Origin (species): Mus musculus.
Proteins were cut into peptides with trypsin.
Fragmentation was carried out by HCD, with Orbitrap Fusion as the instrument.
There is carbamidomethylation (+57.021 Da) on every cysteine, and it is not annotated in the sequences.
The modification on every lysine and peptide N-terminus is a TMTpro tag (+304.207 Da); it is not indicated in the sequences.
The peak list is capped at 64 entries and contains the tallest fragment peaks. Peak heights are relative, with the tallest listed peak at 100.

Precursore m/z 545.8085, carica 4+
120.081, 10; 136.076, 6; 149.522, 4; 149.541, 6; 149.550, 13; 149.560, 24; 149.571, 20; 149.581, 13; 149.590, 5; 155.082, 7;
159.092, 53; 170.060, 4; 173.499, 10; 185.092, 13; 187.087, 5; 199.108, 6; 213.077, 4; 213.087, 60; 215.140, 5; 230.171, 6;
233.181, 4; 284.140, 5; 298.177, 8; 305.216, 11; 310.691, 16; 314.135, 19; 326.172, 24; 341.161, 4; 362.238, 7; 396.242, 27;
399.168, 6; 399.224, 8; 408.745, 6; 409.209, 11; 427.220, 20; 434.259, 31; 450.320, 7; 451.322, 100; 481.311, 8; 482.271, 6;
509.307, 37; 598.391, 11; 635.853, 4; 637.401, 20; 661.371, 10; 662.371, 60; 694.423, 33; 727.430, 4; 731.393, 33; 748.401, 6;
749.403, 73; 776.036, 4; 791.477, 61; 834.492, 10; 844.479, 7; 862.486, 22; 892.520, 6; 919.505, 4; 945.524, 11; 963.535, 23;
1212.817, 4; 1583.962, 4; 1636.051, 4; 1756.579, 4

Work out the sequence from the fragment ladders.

A precursor at m/z 545.8085 with charge 4+ means a neutral mass of 2179.205 Da.

y ions, from the C-terminus, starting at water plus a proton (19.018):
y1 451.322: +432.304 = K(+304.21)
y2 637.401: +186.079 = W
y3 694.423: +57.022 = G
y4 791.477: +97.054 = P
y5 892.520: +101.043 = T
Delta (MH+ - last y): 1287.69 = residues left unassigned

b ions, from the N-terminus, starting at a proton (1.007):
b1 434.259: +433.252 = E with the terminal +304.21
b3 662.371: +228.112 = perhaps D + L/I, or E + V, or M + P (order unknown)
b4 749.403: +87.032 = S
b5 862.486: +113.083 = L/I
b6 963.535: +101.049 = T

b 963.535 plus y 892.520 differs from the neutral mass plus two protons by 325.16 = residues left unassigned

These steps get as far as E[gap 228.112]SLT[gap 325.16]TPGWK, leaving the gaps open. L is written for L/I.

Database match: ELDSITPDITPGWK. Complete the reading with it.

The gap of 228.112 is LD, calculated 228.111.
The gap of 325.16 is PDI, calculated 325.164.
The whole peptide comes to 2179.202 Da, against 2179.205 measured.

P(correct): 99%
Ions assigned: {"int. PG": 155.082, "immonium W": 159.092, "int. PD-CO": 185.092, "int. TP": 199.108, "int. PD": 213.087, "int. IT": 215.140, "tag ion": 305.216, "y2-NH3(2+)": 310.691, "int. TPD": 314.135, "int. PDI": 326.172, "int. PGW": 341.161, "y4(2+)": 396.242, "int. SITP": 399.224, "int. ITPD": 427.220, "b1": 434.259, "y1": 451.322, "y2": 637.401, "b3": 662.371, "y3": 694.423, "b4-H2O": 731.393, "b4": 749.403, "y4": 791.477, "a5": 834.492, "b5-H2O": 844.479, "b5": 862.486, "y5": 892.520, "b6-H2O": 945.524, "b6": 963.535}